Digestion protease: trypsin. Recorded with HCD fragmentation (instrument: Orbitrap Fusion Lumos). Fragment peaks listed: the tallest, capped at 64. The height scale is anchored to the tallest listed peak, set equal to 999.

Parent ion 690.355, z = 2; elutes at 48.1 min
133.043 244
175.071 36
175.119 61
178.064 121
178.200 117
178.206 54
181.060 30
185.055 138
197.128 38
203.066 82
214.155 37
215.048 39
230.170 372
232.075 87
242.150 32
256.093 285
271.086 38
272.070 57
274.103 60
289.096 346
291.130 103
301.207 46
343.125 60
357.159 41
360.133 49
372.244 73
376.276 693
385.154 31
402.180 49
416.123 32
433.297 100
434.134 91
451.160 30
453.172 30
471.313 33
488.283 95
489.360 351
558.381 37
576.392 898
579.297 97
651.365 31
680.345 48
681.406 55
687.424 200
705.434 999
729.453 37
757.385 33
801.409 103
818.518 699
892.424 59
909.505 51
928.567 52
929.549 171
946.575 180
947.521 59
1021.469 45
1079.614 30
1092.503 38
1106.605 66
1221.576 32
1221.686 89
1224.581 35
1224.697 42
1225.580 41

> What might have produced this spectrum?
DSAC[Carbamidomethyl]QLESLK[TMT6plex] (prob. 99%)

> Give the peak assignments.
376.276 y(1) | 489.360 y(2) | 576.392 y(3) | 705.434 y(4) | 818.518 y(5) | 946.575 y(6) | 1106.605 y(7) | 203.066 b(2) | 274.103 b(3) | 434.134 b(4) | 558.381 y(3)-H2O | 687.424 y(4)-H2O | 928.567 y(6)-H2O | 929.549 y(6)-NH3 | 185.055 b(2)-H2O | 256.093 b(3)-H2O | 416.123 b(4)-H2O | 175.071 a(2) | 214.155 int. QL-CO | 232.075 int. AC[Carbamidomethyl] | 242.150 int. QL | 289.096 int. C[Carbamidomethyl]Q | 360.133 int. AC[Carbamidomethyl]Q | 402.180 int. C[Carbamidomethyl]QL | 133.043 imm(C(cam)) | 230.170 whole tag

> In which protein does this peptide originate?
Ribonuclease inhibitor (Rnh1, Q91VI7), residues 191 to 200.

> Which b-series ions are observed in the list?
b2, b3 and b4.